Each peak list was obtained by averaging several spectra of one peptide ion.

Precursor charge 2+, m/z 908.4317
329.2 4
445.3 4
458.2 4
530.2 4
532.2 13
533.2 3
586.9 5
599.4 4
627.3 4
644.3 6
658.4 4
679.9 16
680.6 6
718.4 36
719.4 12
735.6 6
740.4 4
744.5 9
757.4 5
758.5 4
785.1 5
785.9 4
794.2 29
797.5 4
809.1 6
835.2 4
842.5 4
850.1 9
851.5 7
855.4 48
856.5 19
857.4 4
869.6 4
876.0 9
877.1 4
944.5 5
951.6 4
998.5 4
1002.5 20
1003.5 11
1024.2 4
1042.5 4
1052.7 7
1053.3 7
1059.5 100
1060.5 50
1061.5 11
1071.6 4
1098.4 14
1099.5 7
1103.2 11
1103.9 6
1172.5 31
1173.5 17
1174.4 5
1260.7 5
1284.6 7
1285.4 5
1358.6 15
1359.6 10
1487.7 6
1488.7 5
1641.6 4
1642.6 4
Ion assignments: y9 (1059.5), y9 13C (1060.5), y7 (855.4), y6 (718.4), y10 (1172.5), y13++ (794.2), y8 (1002.5), y7 13C (856.5), y10 13C (1173.5), y11++ (679.9), y11 (1358.6), b9 (1098.4), y5 (532.2), y6 13C (719.4), y8 13C (1003.5), y11 13C (1359.6), y12++ (744.5), y14++ (851.5), b10 (1284.6), b9 13C (1099.5), b5 (644.3), y12 (1487.7), b10 13C (1285.4), b6 (757.4), b8-NH3 (944.5), y10++ (586.9), y12 13C (1488.7), y9++ (530.2), y4 (445.3), b5-NH3 (627.3), b6-NH3 (740.4), b3 (329.2), y9-NH3 (1042.5), b14 (1641.6), b4 (458.2), b14 13C (1642.6), y5 13C (533.2)
Best hit: NDVEWLGFHWSGNVR
Confidence: high, 99%
PTMs: none
Theoretical neutral mass: 1814.8489 Da
Share of listed intensity explained: 79%
Bond coverage: 12 of 14
Source protein: Glutamine--tRNA ligase (glnS, P00962)
Location: 84-98
Species: Escherichia coli
Order taken from the database: G12-V14

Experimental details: The sample is from Escherichia coli. For these spectra the fragmentation method was CID. Expect fragment mass errors of up to 0.5 m/z.